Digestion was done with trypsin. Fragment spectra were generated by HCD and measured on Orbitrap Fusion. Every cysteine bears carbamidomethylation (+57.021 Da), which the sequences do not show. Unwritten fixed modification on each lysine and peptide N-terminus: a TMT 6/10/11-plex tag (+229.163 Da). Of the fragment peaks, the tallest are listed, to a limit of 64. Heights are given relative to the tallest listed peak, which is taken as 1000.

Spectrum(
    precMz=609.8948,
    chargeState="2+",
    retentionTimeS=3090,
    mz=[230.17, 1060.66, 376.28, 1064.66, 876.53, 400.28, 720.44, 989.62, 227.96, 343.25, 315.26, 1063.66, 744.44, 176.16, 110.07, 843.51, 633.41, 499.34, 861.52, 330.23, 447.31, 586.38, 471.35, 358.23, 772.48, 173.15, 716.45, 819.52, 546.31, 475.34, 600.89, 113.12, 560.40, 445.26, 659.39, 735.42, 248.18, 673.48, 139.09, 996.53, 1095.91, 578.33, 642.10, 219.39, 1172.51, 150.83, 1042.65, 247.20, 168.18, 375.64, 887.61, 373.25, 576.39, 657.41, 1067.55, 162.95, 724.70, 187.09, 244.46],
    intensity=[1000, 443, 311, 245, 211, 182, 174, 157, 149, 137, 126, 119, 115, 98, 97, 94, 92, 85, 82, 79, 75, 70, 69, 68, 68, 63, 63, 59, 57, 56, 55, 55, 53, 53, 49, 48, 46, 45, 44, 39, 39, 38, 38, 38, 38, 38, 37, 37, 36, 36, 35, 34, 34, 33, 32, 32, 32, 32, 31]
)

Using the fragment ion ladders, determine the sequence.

The neutral mass of the precursor (m/z 609.8948, 2+) is 1217.775 Da.

y series read C-terminus first; origin at water plus a proton (19.018):
y1 376.28: +357.26 = K(+229.16)
y2 475.34: +99.06 = V
y3 576.39: +101.05 = T
y4 633.41: +57.02 = G
y5 720.44: +87.03 = S
y6 819.52: +99.08 = V
y7 876.53: +57.01 = G
From: last y ion; to: whole peptide (MH+); difference: 342.25 = L/I with the terminal +229.16

From a start of one proton (1.007), the b ions read from the N-terminal end:
b1 343.25: +342.24 = L/I with the terminal +229.16
b2 400.28: +57.03 = G
b3 499.34: +99.06 = V
b4 586.38: +87.04 = S
b6 744.44: +158.06 = a gap consistent with A + S, or G + T
b7 843.51: +99.07 = V
MH+ - H2O - last b ion: 357.26 = K(+229.16)

The spectrum matches LGVSGTVK, whose calculated mass is 1217.775 Da. Telling L from I takes more than these masses.

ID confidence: 99%
What each peak is:
mz,ion
230.17,whole tag
376.28,y1
876.53,y7
400.28,b2
720.44,y5
343.25,b1
315.26,a1
744.44,b6
843.51,b7
633.41,y4
499.34,b3
586.38,b4
471.35,a3
716.45,a6
819.52,y6
475.34,y2
600.89,precursor-18^2
576.39,y3